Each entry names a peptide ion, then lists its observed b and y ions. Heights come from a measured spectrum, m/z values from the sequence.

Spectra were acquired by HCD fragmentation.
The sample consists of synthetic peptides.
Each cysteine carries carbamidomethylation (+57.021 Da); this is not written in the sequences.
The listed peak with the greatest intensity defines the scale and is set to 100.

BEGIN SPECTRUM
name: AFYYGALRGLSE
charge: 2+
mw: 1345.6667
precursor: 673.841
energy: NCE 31
ProductMz & Abund [%] & Annotation \\
148.06 & 9 & y(1) \\
219.11 & 44 & b(2) \\
235.09 & 19 & y(2) \\
382.18 & 20 & b(3) \\
483.26 & 2 & y(9)^2+ \\
561.30 & 11 & y(5) \\
564.79 & 2 & y(10)^2+ \\
674.38 & 23 & y(6) \\
745.42 & 13 & y(7) \\
802.44 & 100 & y(8) \\
942.48 & 4 & b(8) \\
965.51 & 75 & y(9) \\
999.50 & 3 & b(9) \\
1112.59 & 7 & b(10) \\
1128.57 & 42 & y(10) \\
1199.62 & 2 & b(11) \\
END SPECTRUM

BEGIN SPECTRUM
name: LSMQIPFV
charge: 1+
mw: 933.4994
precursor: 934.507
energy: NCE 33
ProductMz & Abund [%] & Annotation \\
201.12 & 19 & b(2) \\
265.15 & 28 & y(2) \\
332.16 & 14 & b(3) \\
362.21 & 74 & y(3) \\
460.22 & 100 & b(4) \\
475.29 & 11 & y(4) \\
573.31 & 18 & b(5) \\
END SPECTRUM

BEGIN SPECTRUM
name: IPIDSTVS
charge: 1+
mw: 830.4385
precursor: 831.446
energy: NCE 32
ProductMz & Abund [%] & Annotation \\
211.14 & 100 & b(2) \\
324.23 & 27 & b(3) \\
439.26 & 78 & b(4) \\
526.29 & 30 & b(5) \\
627.33 & 23 & b(6) \\
718.36 & 47 & y(7) \\
726.40 & 20 & b(7) \\
END SPECTRUM

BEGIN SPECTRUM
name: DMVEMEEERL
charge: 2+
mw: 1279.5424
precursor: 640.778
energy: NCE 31
ProductMz & Abund [%] & Annotation \\
247.07 & 96 & b(2) \\
288.20 & 16 & y(2) \\
346.14 & 26 & b(3) \\
403.69 & 4 & y(6)^2+ \\
417.25 & 14 & y(3) \\
475.19 & 11 & b(4) \\
517.74 & 2 & y(8)^2+ \\
546.29 & 19 & y(4) \\
675.33 & 35 & y(5) \\
806.37 & 67 & y(6) \\
935.41 & 100 & y(7) \\
1034.48 & 45 & y(8) \\
END SPECTRUM

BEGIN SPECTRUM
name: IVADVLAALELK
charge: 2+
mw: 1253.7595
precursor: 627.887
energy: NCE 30
ProductMz & Abund [%] & Annotation \\
147.11 & 2 & y(1) \\
213.16 & 48 & b(2) \\
260.20 & 5 & y(2) \\
284.20 & 8 & b(3) \\
389.24 & 5 & y(3) \\
399.22 & 19 & b(4) \\
498.29 & 10 & b(5) \\
502.32 & 6 & y(4) \\
573.36 & 10 & y(5) \\
611.38 & 2 & b(6) \\
644.40 & 23 & y(6) \\
753.45 & 2 & b(8) \\
757.48 & 31 & y(7) \\
856.55 & 12 & y(8) \\
971.58 & 20 & y(9) \\
1042.61 & 100 & y(10) \\
1141.68 & 12 & y(11) \\
END SPECTRUM